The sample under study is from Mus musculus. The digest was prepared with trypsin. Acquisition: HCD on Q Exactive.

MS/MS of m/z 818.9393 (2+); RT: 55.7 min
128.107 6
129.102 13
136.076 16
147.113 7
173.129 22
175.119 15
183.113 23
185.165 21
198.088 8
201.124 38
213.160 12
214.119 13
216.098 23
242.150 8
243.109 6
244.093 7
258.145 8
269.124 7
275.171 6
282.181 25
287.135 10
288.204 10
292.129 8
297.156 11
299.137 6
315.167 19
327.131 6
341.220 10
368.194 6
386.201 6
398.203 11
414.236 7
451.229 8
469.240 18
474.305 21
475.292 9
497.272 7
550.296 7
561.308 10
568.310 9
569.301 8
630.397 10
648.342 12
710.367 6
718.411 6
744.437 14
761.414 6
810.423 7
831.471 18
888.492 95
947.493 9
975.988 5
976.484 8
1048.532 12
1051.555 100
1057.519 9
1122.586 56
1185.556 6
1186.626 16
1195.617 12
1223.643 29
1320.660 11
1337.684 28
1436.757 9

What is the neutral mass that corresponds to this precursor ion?
1635.864 Da. Working: subtract the proton mass 1.00728 from the m/z, then multiply by 2.

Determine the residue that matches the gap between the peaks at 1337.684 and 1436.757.
It works out to 99.073, which fits valine (V) (residue mass 99.068).

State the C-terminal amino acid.
R, that is, arginine.

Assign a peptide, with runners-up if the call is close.
VTVNTAYGSNGVSVLR
Probability correct: 99%

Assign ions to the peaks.
imm Y (136.08), a2 (173.13), y1 (175.12), b2-H2O (183.11), internal VL-CO (185.17), internal NT-H2O (198.09), b2 (201.12), internal VL (213.16), internal VN (214.12), internal NT (216.10), internal NTA-H2O (269.12), b3-H2O (282.18), internal NTA (287.14), y2 (288.20), internal AYG (292.13), internal VNTA (386.20), b4 (414.24), y4 (474.31), b5-H2O (497.27), b6-H2O (568.31), y6 (630.40), y14-NH3(2+) (710.37), y7 (744.44), parent-NH3(2+) (810.42), y8 (831.47), y9 (888.49), y10 (1051.56), y11 (1122.59), y12 (1223.64), y13-NH3 (1320.66), y13 (1337.68), y14 (1436.76)
Apparently also in the isolation window: VTNGAFTGEISPGM[+15.9949]IK, 2+, precursor 819.42. Ions: y1 (147.11), b3 (315.17), y5 (561.31), y6 (648.34), y9 (947.49), y10 (1048.53)